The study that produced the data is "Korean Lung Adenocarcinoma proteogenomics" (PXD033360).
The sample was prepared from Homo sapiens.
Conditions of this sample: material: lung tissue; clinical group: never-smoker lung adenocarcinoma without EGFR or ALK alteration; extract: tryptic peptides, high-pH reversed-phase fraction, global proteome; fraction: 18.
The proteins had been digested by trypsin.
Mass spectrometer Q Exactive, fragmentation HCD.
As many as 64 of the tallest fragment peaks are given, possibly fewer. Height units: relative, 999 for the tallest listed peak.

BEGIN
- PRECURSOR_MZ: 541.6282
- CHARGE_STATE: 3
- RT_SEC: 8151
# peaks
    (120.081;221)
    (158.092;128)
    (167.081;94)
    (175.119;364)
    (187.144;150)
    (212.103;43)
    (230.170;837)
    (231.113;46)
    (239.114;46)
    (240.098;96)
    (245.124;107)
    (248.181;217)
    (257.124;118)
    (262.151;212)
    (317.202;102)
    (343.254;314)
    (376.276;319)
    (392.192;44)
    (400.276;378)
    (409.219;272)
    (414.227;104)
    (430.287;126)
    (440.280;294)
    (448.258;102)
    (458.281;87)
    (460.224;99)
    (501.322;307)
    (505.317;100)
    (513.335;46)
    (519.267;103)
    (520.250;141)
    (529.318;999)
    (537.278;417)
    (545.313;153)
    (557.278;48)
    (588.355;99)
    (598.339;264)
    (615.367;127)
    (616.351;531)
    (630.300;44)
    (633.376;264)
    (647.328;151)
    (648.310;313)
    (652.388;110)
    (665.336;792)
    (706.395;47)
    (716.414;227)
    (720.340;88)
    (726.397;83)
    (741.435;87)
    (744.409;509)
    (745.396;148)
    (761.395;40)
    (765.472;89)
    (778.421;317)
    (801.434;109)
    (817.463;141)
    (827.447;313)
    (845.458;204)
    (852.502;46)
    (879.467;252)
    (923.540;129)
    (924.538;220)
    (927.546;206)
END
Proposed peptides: {"[TMT6plex]-LGESQTLQQFSR": "99%"}
Formula: C67[13C]4H116N19[15N]O23; Monoisotopic mass: 1621.8627 Da; Error: +0.1 ppm; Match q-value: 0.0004; Source protein: Spectrin alpha chain, non-erythrocytic 1 (SPTAN1, Q13813); Residues: 1547-1558; Protein's organism: Homo sapiens; Neutral mass: 1621.863 Da; Stretches of unproven order: none
Assigned peaks: b3+ (529.318), whole tag (230.170), y5+ (665.336), b4+ (616.351), b5+ (744.409), y4+ (537.278), b2+ (400.276), y1+ (175.119), y6+ (778.421), b1+ (343.254), y5-NH3+ (648.310), b6-H2O+ (827.447), a3+ (501.322), y3+ (409.219), b4-H2O+ (598.339), y7+ (879.467), a5+ (716.414), immonium F (120.081), y2+ (262.151), b6+ (845.458), y5-H2O+ (647.328), y4-NH3+ (520.250), a6+ (817.463), y1-NH3+ (158.092), internal QQ (257.124), y2-NH3+ (245.124), y4-H2O+ (519.267), a4+ (588.355), b5-H2O+ (726.397), y3-NH3+ (392.192), y6-NH3+ (761.395)